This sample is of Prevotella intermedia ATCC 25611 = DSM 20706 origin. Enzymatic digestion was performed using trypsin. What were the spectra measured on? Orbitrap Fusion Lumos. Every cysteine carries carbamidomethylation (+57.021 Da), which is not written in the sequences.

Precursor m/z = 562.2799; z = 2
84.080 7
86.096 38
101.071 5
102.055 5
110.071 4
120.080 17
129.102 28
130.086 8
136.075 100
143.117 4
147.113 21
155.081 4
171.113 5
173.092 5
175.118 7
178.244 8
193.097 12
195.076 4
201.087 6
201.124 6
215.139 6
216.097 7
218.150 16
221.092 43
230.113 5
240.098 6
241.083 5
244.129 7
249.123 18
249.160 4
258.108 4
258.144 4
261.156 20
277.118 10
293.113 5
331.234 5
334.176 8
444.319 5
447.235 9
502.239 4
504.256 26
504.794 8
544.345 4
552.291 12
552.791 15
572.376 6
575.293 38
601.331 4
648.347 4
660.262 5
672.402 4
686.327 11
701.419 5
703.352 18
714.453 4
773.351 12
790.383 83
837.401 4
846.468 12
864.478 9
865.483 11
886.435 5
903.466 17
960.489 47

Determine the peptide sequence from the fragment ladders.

The uncharged mass of the precursor at m/z 562.2799 (2+) is 1122.545 Da.

y ladder from the C-terminus, baseline water + proton = 19.018:
y1 147.113: +128.095 = K
y2 261.156: +114.043 = N
y3 447.235: +186.079 = W
y4 504.256: +57.021 = G
y5 575.293: +71.037 = A
y6 703.352: +128.059 = Q
y7 790.383: +87.031 = S
y8 903.466: +113.083 = L/I
y9 960.489: +57.023 = G
Last y ion to MH+: 163.06 = Y

b ladder from the N-terminus, baseline proton = 1.007:
b2 221.092: +220.085 = a gap (could be G + Y, in either order)
b3 334.176: +113.084 = L/I

With a calculated mass of 1122.546 Da, YGLSQAGWNK is the matched peptide. The steps do not tell L from I, so the letters chosen there are not shown by the ladders.

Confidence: 0.99
Explained peaks: 84.080 Imm-K-NH3, 86.096 Imm-L/I, 101.071 Imm-Q, 129.102 y1-H2O, 130.086 y1-NH3, 136.075 Imm-Y, 143.117 int. GL-CO, 147.113 y1, 171.113 int. GL, 193.097 a2, 201.124 int. LS, 216.097 int. SQ, 221.092 b2, 244.129 y2-NH3, 258.144 int. GLS, 261.156 y2, 334.176 b3, 447.235 y3, 504.256 y4, 575.293 y5, 686.327 y6-NH3, 703.352 y6, 773.351 y7-NH3, 790.383 y7, 886.435 y8-NH3, 903.466 y8, 960.489 y9
Likely co-fragmented peptide: QEYEQLIAK [z=2] - 218.150 y2, 258.108 b2, 331.234 y3, 444.319 y4, 572.376 y5, 701.419 y6, 864.478 y7